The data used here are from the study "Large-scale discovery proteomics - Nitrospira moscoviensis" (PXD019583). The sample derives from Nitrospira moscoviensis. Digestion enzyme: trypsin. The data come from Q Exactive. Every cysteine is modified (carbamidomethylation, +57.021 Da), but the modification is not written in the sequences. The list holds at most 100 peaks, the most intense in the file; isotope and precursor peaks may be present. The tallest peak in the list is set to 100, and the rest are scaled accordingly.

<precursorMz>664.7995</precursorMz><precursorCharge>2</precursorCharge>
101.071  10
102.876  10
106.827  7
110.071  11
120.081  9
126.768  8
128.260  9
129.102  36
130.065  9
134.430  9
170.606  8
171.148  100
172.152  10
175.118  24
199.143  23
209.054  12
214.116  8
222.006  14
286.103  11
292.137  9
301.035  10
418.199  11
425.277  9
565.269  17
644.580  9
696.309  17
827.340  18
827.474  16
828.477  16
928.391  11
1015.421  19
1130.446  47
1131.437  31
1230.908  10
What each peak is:
175.118 y1
418.199 y3
565.269 y4
696.309 y5
827.340 y6
928.391 y7
1015.421 y8
1130.446 y9
199.143 b2
171.148 a2
120.081 imm. F
172.152 a2 isotope
Top candidate: VVDSTMMFNER
ID confidence: 0.99
Modifications: none
Molecular formula: C55H89N15O19S2
Monoisotopic mass: 1327.5901 Da
Share of listed intensity explained: 53%
Bonds covered: 8 of 10
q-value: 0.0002
Source protein: Uncharacterized protein (NITMOv2_2235, A0A0K2GCG4)
Protein positions: 53-63
Taxon: Nitrospira moscoviensis
Neutral mass: 1327.584 Da
Residues the ladder does not order: N9-E10